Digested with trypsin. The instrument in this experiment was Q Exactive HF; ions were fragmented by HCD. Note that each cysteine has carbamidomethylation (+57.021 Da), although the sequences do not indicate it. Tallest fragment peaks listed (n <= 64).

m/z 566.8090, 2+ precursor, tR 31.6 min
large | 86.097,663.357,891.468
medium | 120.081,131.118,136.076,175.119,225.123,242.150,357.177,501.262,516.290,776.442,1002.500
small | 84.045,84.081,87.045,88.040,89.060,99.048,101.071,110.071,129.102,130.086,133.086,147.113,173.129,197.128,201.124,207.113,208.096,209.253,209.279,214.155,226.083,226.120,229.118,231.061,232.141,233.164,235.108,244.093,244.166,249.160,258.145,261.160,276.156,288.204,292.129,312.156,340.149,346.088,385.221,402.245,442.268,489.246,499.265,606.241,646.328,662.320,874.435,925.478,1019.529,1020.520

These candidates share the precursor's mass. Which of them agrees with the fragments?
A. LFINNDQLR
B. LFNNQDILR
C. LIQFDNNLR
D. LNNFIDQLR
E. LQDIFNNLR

Option E, LQDIFNNLR. Totals of matched b and y ions: 4 for A, 5 for B, 5 for C, 4 for D and 10 for E.

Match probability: 0.99
Peak assignments: 84.045 (Imm-Q-NH3), 86.097 (Imm-L/I), 88.040 (Imm-D), 101.071 (Imm-Q), 120.081 (Imm-F), 175.119 (y1), 201.124 (internal DI-CO), 214.155 (a2), 225.123 (b2-NH3), 229.118 (internal DI), 233.164 (internal IF-CO), 242.150 (b2), 244.093 (internal QD), 261.160 (internal IF), 288.204 (y2), 340.149 (b3-NH3), 357.177 (b3), 385.221 (y3-NH3), 402.245 (y3), 489.246 (internal IFNN), 499.265 (y4-NH3), 501.262 (y8-H2O^2), 516.290 (y4), 646.328 (y5-NH3), 663.357 (y5), 776.442 (y6), 874.435 (y7-NH3), 891.468 (y7), 1002.500 (y8-NH3), 1019.529 (y8)